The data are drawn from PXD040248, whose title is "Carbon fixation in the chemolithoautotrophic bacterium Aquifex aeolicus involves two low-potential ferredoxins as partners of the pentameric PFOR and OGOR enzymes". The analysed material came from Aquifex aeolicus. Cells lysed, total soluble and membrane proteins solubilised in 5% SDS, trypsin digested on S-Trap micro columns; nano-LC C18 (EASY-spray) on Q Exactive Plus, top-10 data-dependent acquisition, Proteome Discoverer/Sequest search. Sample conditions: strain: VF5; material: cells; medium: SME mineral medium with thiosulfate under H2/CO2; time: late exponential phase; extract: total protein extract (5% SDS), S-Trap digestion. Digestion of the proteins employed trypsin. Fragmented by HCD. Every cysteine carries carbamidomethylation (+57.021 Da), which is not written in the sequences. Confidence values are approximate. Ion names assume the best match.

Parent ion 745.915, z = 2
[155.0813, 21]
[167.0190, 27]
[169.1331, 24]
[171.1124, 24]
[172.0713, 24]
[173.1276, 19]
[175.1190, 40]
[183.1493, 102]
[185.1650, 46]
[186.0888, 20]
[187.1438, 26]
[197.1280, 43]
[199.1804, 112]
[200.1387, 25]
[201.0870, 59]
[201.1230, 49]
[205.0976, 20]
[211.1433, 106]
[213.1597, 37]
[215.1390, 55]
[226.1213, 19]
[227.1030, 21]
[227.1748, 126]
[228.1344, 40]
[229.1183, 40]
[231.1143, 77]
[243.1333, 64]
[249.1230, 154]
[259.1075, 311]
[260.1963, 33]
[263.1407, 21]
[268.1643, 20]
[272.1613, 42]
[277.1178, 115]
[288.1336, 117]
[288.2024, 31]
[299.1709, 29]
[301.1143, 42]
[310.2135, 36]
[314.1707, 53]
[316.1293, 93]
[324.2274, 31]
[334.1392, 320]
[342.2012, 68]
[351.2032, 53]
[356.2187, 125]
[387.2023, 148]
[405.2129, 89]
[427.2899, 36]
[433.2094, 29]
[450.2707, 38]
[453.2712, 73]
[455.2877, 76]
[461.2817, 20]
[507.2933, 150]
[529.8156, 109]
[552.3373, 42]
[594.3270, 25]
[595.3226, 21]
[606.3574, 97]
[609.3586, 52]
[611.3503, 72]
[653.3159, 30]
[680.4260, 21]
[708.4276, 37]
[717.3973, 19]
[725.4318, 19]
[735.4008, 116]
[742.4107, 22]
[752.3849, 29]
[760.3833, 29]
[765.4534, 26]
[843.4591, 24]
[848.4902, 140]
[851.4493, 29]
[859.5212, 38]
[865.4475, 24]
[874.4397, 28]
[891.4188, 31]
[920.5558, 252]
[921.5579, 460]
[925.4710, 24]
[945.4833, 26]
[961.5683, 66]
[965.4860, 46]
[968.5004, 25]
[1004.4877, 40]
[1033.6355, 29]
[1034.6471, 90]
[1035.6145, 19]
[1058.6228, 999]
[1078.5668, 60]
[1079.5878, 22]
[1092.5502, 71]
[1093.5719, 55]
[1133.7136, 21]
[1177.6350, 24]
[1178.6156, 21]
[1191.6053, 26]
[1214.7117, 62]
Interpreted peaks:
y3	351.2032
y4	450.2707
y5	507.2933
y6	606.3574
y7	735.4008
y8	848.4902
y9	961.5683
y10	1058.6228
y10(2+)	529.8156
y12	1214.7117
b2	277.1178
b3	334.1392
b4	433.2094
y7-H2O	717.3973
b2-H2O	259.1075
b3-H2O	316.1293
a2	249.1230
a4	405.2129
VP-CO internal	169.1331
PL-CO internal	183.1493
VP internal	197.1280
LI-CO internal	199.1804
EV-CO internal	201.1230
FG internal	205.0976
PL internal	211.1433
IE-CO internal	215.1390
LI internal	227.1748
EV internal	229.1183
IE internal	243.1333
VPL internal	310.2135
PLI internal	324.2274
IEV internal	342.2012
LIE internal	356.2187
PLIE internal	453.2712
LIEV internal	455.2877
PLIEV internal	552.3373
PLIEVG internal	609.3586
Candidates, best first:
1. EFGVPLIEVGVGFK: firm
PTMs: none; Formula: C72H111N15O19; Theoretical neutral mass: 1489.8181 Da; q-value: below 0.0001; Taxon: Aquifex aeolicus; Neutral mass: 1489.815 Da